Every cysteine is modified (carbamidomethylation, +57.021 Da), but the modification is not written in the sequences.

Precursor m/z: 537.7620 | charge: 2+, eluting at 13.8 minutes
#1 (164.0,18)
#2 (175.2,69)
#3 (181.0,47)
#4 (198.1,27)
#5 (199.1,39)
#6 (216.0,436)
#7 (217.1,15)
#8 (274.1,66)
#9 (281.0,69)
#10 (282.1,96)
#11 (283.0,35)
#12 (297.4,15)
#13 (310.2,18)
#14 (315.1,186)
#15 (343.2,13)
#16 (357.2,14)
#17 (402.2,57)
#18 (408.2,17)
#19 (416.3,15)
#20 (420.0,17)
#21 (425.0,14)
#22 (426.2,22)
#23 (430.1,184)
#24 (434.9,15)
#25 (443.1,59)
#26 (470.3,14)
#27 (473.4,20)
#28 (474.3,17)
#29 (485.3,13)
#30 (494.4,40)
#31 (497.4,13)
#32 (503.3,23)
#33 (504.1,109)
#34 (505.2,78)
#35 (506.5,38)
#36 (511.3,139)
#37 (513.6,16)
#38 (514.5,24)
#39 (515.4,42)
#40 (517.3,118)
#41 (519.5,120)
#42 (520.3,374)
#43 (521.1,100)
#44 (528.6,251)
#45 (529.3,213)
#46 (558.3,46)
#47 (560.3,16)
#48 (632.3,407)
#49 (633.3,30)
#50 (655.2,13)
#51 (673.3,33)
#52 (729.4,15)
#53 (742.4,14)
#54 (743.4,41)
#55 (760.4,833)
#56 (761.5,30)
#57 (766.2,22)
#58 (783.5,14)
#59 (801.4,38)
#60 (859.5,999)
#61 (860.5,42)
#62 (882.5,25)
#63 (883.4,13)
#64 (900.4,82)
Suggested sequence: SQVQDDQVR
Confidence: 99%
Alternative assignments: none found
Error: -0.7 ppm; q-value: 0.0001; Protein: Nucleotide-binding protein BSU11020 (yitK, O06746); Location: 124-132; Observed mass: 1073.509 Da; Order not shown by the fragments: none
Interpreted peaks: 175.2 (y1), 198.1 (b2-H2O), 199.1 (b2-NH3), 216.0 (b2), 274.1 (y2), 315.1 (b3), 402.2 (y3), 426.2 (b4-NH3), 430.1 (y7 2+), 443.1 (b4), 494.4 (y8 2+), 517.3 (y4), 528.6 (prec-H2O 2+), 558.3 (b5), 632.3 (y5), 633.3 (y5 isotope), 673.3 (b6), 743.4 (y6-NH3), 760.4 (y6), 761.5 (y6 isotope), 801.4 (b7), 859.5 (y7), 860.5 (y7 isotope), 882.5 (b8-H2O), 900.4 (b8)

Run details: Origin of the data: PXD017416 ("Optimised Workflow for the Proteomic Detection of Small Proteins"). The sample was prepared from Bacillus subtilis subsp. subtilis str. 168. Sample conditions: strain: 168 trp+; material: cells; extract: trypsin digest; method: LTQ Orbitrap Elite, CID. The peptides result from digestion with trypsin. MS2 fragmentation method: CID. Fragment m/z values are accurate only to about 0.5.